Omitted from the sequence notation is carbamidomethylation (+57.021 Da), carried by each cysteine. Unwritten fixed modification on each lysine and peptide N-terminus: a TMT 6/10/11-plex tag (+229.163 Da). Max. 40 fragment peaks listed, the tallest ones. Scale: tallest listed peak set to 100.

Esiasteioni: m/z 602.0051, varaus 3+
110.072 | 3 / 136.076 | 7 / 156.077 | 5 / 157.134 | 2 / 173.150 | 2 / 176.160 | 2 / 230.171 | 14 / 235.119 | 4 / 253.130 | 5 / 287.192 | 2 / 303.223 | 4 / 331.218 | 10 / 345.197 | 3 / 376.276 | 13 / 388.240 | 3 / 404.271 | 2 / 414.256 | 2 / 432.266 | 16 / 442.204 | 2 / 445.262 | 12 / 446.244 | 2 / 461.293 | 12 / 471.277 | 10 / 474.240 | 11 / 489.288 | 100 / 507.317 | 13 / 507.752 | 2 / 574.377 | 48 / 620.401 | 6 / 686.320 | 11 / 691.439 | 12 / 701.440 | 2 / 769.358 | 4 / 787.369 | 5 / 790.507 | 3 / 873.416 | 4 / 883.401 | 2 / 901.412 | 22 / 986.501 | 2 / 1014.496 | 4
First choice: DEPDTNLVALMK (confident, 99%)
Modifications: only the fixed ones | Molecular formula: C73[13C]8H136N16[15N]2O25S | Bonds covered: 10 of 11 | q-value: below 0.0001 | Protein: Activator of 90 kDa heat shock protein ATPase homolog 1 (Ahsa1, Q8BK64) | Location: 126-137 | Organism: Mus musculus | Measured neutral mass: 1802.993 Da | Order not fixed by the main ion series: P3-D4
Annotation: 376.276 y1; 507.317 y2; 620.401 y3; 691.439 y4; 790.507 y5; 345.197 b1; 474.240 b2; 686.320 b4; 787.369 b5; 901.412 b6; 1014.496 b7; 769.358 b5-H2O; 883.401 b6-H2O; 446.244 a2; 873.416 a6; 986.501 a7; 230.171 cleaved tag

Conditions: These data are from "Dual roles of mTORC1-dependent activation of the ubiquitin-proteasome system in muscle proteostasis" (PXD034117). The sample was obtained from Mus musculus. Recorded for this sample: material: skeletal muscle. The proteins underwent trypsin digestion. The mass spectrometer was Q Exactive HF.